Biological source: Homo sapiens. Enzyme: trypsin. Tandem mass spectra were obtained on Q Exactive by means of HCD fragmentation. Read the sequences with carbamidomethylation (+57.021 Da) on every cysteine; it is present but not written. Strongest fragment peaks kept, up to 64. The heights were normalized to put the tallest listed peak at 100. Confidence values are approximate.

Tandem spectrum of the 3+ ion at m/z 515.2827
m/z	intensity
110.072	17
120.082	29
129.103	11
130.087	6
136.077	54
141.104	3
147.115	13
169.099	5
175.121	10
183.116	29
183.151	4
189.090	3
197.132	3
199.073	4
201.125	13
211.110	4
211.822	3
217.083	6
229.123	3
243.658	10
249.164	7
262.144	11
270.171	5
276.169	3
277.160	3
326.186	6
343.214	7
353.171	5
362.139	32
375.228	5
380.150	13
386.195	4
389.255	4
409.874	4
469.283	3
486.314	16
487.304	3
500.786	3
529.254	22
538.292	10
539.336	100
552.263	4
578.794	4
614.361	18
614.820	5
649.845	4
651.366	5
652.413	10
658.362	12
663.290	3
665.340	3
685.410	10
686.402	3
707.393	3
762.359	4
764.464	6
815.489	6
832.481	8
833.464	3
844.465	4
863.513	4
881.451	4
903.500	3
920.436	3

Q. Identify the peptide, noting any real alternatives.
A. EVSNNHVLIYLDK, firm, 99%

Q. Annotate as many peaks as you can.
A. 136.077 imm(Y), 110.072 imm(H), 147.115 y1, 201.125 a2, 658.362 y11++, 262.144 y2, 129.103 y1-H2O, 538.292 y4, 130.087 y1-NH3, 764.464 y6, 326.186 y5++, 375.228 y3, 651.366 y5, 211.110 b2-H2O, 863.513 y7, 649.845 y11-NH3++, 762.359 b7-H2O, 500.786 y8++, 663.290 b6-H2O, 229.123 b2

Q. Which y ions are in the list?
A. y1, y2, y3, y4, y5, y6, y7, y8 and y11.

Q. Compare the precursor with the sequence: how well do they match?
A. The calculated value is m/z 515.2753, and the resulting error is +14.3 ppm.

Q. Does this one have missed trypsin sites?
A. No.

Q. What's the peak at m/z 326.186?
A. The signal at m/z 326.186 is annotated y5++: the last 5 residues (IYLDK), charge 2+.